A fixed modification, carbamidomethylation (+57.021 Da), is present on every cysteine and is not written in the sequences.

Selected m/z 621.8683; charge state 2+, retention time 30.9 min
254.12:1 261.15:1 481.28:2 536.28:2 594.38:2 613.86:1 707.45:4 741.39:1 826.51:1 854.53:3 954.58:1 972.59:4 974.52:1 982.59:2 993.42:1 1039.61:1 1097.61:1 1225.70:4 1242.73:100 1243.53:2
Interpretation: NRPILIFQGGK (very strong, 99%)
Formula: C57H95N17O14
Theoretical neutral mass: 1241.7244 Da
Intensity explained: 89%
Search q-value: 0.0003
Neutral mass: 1241.722 Da
Peptide ends: one end was not made by the enzyme
Residues whose order the peaks leave open: N1-R2, P3-I4, G10-K11
Fragment ions: 254.12 [b2-NH3], 261.15 [y3], 481.28 [b4], 536.28 [y5], 594.38 [b5], 707.45 [b6], 854.53 [b7], 972.59 [y9], 982.59 [b8], 1039.61 [b9], 1242.73 [parent]

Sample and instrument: The sample analysed here came from Flavobacterium johnsoniae. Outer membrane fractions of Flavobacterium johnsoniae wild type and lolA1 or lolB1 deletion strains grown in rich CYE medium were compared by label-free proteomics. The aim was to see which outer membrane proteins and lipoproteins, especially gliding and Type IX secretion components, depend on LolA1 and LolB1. The protein sample was treated with trypsin for digestion. Data acquired on timsTOF Pro.